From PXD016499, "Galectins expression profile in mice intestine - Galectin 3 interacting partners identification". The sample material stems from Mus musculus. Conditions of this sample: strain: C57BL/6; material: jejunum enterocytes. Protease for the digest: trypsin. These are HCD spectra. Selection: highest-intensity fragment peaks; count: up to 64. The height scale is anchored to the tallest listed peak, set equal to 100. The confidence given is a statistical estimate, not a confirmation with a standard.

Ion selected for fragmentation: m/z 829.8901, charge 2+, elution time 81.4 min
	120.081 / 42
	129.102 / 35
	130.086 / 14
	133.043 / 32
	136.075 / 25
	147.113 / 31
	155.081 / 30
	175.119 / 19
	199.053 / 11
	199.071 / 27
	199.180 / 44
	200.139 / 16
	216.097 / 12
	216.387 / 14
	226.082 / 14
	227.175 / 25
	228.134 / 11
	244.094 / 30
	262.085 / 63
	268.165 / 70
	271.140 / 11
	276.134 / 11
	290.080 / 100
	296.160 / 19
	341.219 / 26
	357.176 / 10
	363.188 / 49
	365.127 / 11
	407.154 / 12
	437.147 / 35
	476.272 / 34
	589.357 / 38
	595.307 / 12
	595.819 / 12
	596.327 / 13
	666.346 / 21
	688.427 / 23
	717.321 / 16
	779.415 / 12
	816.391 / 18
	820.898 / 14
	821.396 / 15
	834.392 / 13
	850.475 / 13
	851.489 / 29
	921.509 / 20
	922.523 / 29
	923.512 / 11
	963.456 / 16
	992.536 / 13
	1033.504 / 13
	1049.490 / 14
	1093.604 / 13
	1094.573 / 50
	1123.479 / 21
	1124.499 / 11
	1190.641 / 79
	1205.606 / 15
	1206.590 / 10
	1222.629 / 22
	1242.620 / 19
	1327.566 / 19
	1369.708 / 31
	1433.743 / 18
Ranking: {"C(cam)EFQD(cam)AYVLLSEK": "highly likely, 90%"}
PTMs: carbamidomethylation on C1 and carbamidomethylation on D5; Calculated mass: 1657.7658 Da; Intensity explained: 53%; Cleavages seen: 10 of 12; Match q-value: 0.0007; Protein: 60 kDa heat shock protein, mitochondrial (Hspd1, P63038); Residues: 237-249; Taxon: Mus musculus
Assignments:
147.113 → y1
363.188 → y3
476.272 → y4
589.357 → y5
688.427 → y6
851.489 → y7
922.523 → y8
1094.573 → y9
1222.629 → y10
1369.708 → y11
290.080 → b2
437.147 → b3
129.102 → y1-H2O
130.086 → y1-NH3
1205.606 → y10-NH3
133.043 → a1
262.085 → a2
199.180 → internal LL-CO
216.097 → internal D(cam)A-CO
227.175 → internal LL
244.094 → internal D(cam)A
276.134 → internal FQ
407.154 → internal D(cam)AY
120.081 → immonium F
136.075 → immonium Y